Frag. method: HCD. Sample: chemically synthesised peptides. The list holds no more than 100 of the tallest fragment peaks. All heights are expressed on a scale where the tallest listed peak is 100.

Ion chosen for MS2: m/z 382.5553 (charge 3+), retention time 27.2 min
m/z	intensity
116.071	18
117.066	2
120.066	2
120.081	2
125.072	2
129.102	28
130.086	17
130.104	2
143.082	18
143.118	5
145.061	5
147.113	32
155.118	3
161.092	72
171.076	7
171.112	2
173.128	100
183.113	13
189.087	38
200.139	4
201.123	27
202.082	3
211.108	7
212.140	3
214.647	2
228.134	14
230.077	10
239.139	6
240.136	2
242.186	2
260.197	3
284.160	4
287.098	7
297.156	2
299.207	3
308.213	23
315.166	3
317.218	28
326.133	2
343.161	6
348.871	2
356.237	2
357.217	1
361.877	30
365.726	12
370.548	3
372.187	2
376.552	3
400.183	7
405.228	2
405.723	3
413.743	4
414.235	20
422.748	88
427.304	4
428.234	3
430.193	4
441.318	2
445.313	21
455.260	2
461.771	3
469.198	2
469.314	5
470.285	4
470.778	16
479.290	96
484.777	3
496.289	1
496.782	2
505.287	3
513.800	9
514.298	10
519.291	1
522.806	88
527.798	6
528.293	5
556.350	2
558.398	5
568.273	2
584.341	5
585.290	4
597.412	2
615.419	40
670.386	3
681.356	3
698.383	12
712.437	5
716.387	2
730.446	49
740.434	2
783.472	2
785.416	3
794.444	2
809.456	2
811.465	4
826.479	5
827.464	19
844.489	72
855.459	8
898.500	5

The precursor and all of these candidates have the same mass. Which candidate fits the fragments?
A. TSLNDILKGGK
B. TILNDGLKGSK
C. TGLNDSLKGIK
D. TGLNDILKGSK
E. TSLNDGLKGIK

Answer: E, TSLNDGLKGIK. In terms of matched b and y ions, the counts are 10 for A, 2 for B, 6 for C, 2 for D and 14 for E.

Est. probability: 99%
Labelled peaks: 147.11: y1+, 260.20: y2+, 317.22: y3+, 445.31: y4+, 558.40: y5+, 615.42: y6+, 308.21: y6++, 730.45: y7+, 365.73: y7++, 844.49: y8+, 422.75: y8++, 479.29: y9++, 522.81: y10++, 348.87: y10+++, 189.09: b2+, 129.10: y1-H2O+, 130.09: y1-NH3+, 242.19: y2-H2O+, 299.21: y3-H2O+, 427.30: y4-H2O+, 214.65: y4-NH3++, 712.44: y7-H2O+, 357.22: y7-NH3++, 826.48: y8-H2O+, 827.46: y8-NH3+, 413.74: y8-H2O++, 414.24: y8-NH3++, 470.29: y9-H2O++, 470.78: y9-NH3++, 513.80: y10-H2O++, 514.30: y10-NH3++, 171.08: b2-H2O+, 284.16: b3-H2O+, 161.09: a2+, 376.55: precursor-H2O+++, 143.12: int GL-CO, 171.11: int GL, 173.13: int SL-CO, 183.11: int SL-H2O, 200.14: int LN-CO, 201.12: int SL, 202.08: int ND-CO, 228.13: int LN, 230.08: int ND, 287.10: int NDG, 297.16: int SLN-H2O, 315.17: int SLN, 343.16: int LND, 400.18: int LNDG, 430.19: int SLND